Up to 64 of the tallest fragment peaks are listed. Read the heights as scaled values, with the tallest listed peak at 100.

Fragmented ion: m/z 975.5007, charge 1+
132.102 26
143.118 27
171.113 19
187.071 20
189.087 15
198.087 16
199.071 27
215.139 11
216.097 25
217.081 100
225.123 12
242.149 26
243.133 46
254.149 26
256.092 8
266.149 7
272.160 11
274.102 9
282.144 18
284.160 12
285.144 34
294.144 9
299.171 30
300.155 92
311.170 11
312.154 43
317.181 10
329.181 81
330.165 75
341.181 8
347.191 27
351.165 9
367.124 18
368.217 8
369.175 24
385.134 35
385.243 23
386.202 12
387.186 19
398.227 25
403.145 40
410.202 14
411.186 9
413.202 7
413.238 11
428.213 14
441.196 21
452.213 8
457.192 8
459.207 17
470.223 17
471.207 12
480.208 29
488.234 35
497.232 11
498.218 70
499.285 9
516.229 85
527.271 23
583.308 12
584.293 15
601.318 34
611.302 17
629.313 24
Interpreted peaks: 132.10 y1 +L, 347.19 y3 +QS, 217.08 b2 +SE, 330.17 b3 +I, 459.21 b4 +E, 516.23 b5 +G, 629.31 b6 +I, 329.18 y3-H2O, 499.29 y5-H2O, 441.20 b4-H2O, 498.22 b5-H2O, 611.30 b6-H2O, 189.09 a2, 488.23 a5, 601.32 a6, 282.14 IEG-H2O internal, 299.17 GIQ internal, 300.16 IEG internal, 386.20 GIQS internal, 413.24 IEGI internal, 428.21 EGIQ internal
Best hit: SEIEGIQSL (0.60); or SEGEIIQTV (0.40)

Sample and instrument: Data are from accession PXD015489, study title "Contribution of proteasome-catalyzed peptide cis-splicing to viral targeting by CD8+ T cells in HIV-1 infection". Sample source (organism): Homo sapiens. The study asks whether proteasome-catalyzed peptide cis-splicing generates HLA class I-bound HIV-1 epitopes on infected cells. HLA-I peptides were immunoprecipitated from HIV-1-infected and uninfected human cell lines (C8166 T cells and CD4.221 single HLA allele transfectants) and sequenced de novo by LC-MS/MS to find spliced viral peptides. Sample conditions: strain: C8166; material: T cell line cells; treatment: uninfected; extract: HLA class I-bound peptides (W6/32 immunoprecipitation). Digestion protocol: none (no protease). The mass spectrometer used for acquisition was Orbitrap Fusion Lumos.